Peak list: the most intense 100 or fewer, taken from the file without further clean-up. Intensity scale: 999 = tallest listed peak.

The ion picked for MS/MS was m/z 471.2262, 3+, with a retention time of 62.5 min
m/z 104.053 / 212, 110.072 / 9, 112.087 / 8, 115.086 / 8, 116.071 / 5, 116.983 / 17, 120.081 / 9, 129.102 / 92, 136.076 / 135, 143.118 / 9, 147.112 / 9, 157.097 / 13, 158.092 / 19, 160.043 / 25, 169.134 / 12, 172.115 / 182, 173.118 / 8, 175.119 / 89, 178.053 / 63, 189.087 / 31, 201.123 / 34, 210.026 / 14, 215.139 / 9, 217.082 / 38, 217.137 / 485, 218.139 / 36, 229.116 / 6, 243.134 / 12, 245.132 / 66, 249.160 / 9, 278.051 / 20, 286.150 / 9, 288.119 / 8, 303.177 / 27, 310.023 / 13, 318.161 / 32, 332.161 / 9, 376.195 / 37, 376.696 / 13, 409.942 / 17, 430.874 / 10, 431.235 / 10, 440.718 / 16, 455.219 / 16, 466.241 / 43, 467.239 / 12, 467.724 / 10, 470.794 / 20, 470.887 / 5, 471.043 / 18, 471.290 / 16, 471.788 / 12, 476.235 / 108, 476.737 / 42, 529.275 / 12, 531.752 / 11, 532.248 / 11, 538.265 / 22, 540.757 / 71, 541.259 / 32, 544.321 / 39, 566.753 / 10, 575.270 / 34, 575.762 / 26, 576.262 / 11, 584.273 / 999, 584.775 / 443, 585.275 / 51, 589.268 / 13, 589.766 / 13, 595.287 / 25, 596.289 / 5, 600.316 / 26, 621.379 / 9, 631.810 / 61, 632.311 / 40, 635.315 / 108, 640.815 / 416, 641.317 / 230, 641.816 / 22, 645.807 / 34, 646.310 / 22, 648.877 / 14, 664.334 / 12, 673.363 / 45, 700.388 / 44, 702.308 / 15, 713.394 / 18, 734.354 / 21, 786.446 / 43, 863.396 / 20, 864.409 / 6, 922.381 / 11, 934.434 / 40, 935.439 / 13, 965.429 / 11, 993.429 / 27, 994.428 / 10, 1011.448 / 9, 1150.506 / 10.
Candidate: MLSEAEREYGAR, very high
Modified residues: none; Formula: C58H94N18O21S; Calculated monoisotopic mass: 1410.6562 Da; Error: +0.4 ppm; Explained intensity: 76%; Cleavages seen: 10 of 11; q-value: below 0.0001; Protein match: PvdO (pvdO, Q9I185); Location: 149-160; Protein's organism: Pseudomonas aeruginosa; Order not shown by the fragments: G10-A11
What each peak is:
m/z 584.27: y10²⁺
m/z 217.14: a2
m/z 584.78: y10²⁺ isotope
m/z 640.82: y11²⁺
m/z 641.32: y11²⁺ isotope
m/z 104.05: M immonium
m/z 136.08: Y immonium
m/z 476.24: y8²⁺
m/z 175.12: y1
m/z 540.76: y9²⁺
m/z 245.13: b2
m/z 631.81: y11-H2O²⁺
m/z 585.28: y10²⁺ 2nd isotope
m/z 466.24: y4
m/z 476.74: y8²⁺ isotope
m/z 934.43: y8-NH3
m/z 632.31: y11-H2O²⁺ isotope
m/z 217.08: int SE
m/z 376.20: y6²⁺
m/z 218.14: a2 isotope
m/z 201.12: int LS
m/z 575.27: y10-H2O²⁺
m/z 541.26: y9²⁺ isotope
m/z 189.09: int SE-CO
m/z 303.18: y3
m/z 575.76: y10-NH3²⁺
m/z 595.29: y5
m/z 641.82: y11²⁺ 2nd isotope
m/z 734.35: y6-NH3
m/z 863.40: y7-NH3
m/z 158.09: y1-NH3
m/z 440.72: y7²⁺
m/z 935.44: y8-NH3 isotope
m/z 376.70: y6²⁺ isotope
m/z 467.24: y4 isotope
m/z 531.75: y9-H2O²⁺
m/z 576.26: y10-NH3²⁺ isotope
m/z 532.25: y9-H2O²⁺ isotope
m/z 1150.51: y10-NH3
m/z 467.72: y8-NH3²⁺
m/z 286.15: y3-NH3
m/z 332.16: b3
m/z 288.12: int SEA
m/z 112.09: R-NH3 immonium
m/z 596.29: y5 isotope

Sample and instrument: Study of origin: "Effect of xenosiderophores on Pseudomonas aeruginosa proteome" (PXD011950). Source organism: Pseudomonas aeruginosa PAO1. Sample conditions: strain: PAO1; material: cell lysate; medium: iron-starvation medium. Peptides were generated by digestion with trypsin. Instrument | Q Exactive.